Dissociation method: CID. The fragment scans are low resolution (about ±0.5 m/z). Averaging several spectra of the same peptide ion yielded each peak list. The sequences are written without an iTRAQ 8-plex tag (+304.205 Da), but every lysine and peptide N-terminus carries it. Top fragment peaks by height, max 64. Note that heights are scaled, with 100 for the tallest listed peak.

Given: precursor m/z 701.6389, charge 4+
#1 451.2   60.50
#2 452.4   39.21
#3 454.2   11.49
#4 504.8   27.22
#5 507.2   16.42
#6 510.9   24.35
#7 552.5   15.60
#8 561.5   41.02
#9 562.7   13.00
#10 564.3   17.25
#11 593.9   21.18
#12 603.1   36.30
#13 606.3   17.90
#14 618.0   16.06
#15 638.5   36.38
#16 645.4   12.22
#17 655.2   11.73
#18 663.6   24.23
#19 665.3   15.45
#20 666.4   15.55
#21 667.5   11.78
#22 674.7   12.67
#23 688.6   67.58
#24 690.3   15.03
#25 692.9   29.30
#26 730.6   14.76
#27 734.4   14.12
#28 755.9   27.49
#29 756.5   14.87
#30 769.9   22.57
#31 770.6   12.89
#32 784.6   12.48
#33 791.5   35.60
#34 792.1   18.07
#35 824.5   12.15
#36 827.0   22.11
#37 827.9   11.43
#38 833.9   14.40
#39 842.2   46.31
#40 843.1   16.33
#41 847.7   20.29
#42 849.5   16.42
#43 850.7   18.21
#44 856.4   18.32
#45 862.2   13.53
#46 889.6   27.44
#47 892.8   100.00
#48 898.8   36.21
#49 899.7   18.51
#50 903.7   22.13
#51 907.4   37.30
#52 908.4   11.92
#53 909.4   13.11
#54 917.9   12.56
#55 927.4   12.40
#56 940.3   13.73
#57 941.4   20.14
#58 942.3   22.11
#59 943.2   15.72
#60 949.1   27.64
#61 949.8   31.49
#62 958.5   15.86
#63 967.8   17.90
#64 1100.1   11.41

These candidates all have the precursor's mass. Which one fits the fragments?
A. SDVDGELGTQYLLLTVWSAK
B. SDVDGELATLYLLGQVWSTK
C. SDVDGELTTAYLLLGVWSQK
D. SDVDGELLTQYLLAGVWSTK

SDVDGELTTAYLLLGVWSQK, labeled C. Tally of matched b and y ions: 8 for A, 8 for B, 15 for C and 8 for D.

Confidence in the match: firm
Assignments:
451.2 y(1)
507.2 b(2)
606.3 b(3)
638.5 b(10)-H2O^2
666.4 y(3)
755.9 y(10)^2
791.5 y(11)^2
842.2 y(12)^2 or b(13)^2
892.8 y(13)^2
898.8 b(14)^2
907.4 b(6)
908.4 b(6) iso1
949.1 y(14)^2